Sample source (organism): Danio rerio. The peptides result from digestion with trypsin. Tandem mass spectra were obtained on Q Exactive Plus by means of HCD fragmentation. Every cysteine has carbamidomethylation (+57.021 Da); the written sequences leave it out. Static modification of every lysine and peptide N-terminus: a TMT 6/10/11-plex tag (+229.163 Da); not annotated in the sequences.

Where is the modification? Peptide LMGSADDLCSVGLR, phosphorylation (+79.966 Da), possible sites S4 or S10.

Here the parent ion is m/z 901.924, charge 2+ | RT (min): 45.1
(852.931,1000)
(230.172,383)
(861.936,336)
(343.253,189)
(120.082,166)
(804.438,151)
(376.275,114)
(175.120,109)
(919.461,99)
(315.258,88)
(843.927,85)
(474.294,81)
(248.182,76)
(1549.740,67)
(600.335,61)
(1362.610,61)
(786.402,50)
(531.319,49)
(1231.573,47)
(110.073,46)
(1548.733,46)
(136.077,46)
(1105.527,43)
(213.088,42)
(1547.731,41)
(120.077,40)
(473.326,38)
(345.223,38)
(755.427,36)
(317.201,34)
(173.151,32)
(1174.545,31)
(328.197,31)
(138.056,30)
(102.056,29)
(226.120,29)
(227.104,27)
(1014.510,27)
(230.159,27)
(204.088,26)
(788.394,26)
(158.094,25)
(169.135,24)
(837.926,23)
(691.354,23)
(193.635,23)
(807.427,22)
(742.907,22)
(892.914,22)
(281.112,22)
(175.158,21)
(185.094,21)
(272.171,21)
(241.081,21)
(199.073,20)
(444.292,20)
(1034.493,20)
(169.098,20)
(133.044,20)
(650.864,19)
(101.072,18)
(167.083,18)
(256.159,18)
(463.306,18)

Site = S4; peptide = LMGS(ph)ADDLCSVGLR. The fragment evidence, y7 at 804.438, y8 at 919.461 and y10 at 1105.527, agrees with S4 but not with S10.

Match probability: 0.99
Assignments:
| m/z | ion |
|---|---|
| 133.044 | Imm-C(cam) |
| 158.094 | y1-NH3 |
| 175.120 | y1 |
| 230.172 | cleaved tag |
| 315.258 | a1 |
| 328.197 | y3-NH3 |
| 343.253 | b1 |
| 345.223 | y3 |
| 444.292 | y4 |
| 474.294 | b2 |
| 531.319 | b3 |
| 600.335 | b4-H3PO4 |
| 691.354 | y6 |
| 786.402 | b6-H3PO4 |
| 804.438 | y7 |
| 852.931 | p-H3PO4^2+ |
| 892.914 | p-H2O^2+ |
| 919.461 | y8 |
| 1014.510 | b8-H3PO4 |
| 1034.493 | y9 |
| 1105.527 | y10 |
| 1174.545 | b9-H3PO4 |
| 1231.573 | y12-H3PO4 |
| 1362.610 | y13-H3PO4 |